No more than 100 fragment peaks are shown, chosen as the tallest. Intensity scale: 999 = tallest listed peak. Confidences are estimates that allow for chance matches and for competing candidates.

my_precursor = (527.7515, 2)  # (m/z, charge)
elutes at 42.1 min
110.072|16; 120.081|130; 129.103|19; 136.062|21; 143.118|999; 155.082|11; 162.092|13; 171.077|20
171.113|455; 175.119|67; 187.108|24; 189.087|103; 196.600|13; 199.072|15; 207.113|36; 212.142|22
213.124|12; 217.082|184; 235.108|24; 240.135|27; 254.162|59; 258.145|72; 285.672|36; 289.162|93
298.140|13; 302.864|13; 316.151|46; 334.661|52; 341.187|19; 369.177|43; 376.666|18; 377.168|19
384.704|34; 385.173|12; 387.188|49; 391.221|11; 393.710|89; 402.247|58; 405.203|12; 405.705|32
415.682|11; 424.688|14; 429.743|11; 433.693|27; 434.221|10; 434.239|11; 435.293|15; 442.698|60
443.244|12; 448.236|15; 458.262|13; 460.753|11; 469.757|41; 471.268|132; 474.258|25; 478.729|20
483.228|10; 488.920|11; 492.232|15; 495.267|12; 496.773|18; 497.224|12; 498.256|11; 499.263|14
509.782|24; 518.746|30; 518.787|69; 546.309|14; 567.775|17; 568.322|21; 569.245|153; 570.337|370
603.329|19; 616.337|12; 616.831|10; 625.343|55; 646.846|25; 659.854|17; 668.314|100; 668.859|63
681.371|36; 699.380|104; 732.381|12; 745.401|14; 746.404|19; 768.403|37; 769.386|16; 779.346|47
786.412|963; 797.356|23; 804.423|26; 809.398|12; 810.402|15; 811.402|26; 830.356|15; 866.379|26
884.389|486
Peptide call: AVSEVS[Phospho]INR
Posterior probability: 0.99
Competing matches: -
Theoretical neutral mass: 1053.4856 Da | Mass error: +2.7 ppm | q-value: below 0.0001 | Protein match: Disks large-associated protein 1 (DLGAP1, O14490) | Protein positions: 410-418 | Organism: Homo sapiens | Observed mass: 1053.488 Da
Fragment assignments:
- y1, 175.119
- y2, 289.162
- y3, 402.247
- y4, 569.245
- y5, 668.314
- y5^2, 334.661
- y6, 797.356
- y7, 884.389
- y7^2, 442.698
- y8^2, 492.232
- b2, 171.113
- b3, 258.145
- b4, 387.188
- y4-H3PO4, 471.268
- y5-H3PO4, 570.337
- y5-H3PO4^2, 285.672
- y6-H3PO4, 699.380
- y6-H2O, 779.346
- y7-H3PO4, 786.412
- y7-H2O, 866.379
- y7-H3PO4^2, 393.710
- y7-H2O^2, 433.693
- y8-H3PO4^2, 443.244
- y8-H2O^2, 483.228
- b3-H2O, 240.135
- b4-H2O, 369.177
- a2, 143.118
- p-H2O^2, 518.746
- int. VS, 187.108
- int. SE-CO, 189.087
- int. SE-H2O, 199.072
- int. SE, 217.082
- int. VSE-H2O, 298.140
- int. VSE, 316.151

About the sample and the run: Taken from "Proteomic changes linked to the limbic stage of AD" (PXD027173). Sample species: Homo sapiens. Conditions of this sample: material: brain tissue, entorhinal cortex; clinical group: Alzheimer's disease (Braak stage III-IV); extract: Fe(III)-IMAC phosphopeptide enrichment. Digestion: trypsin. Data were collected with HCD fragmentation on Q Exactive HF.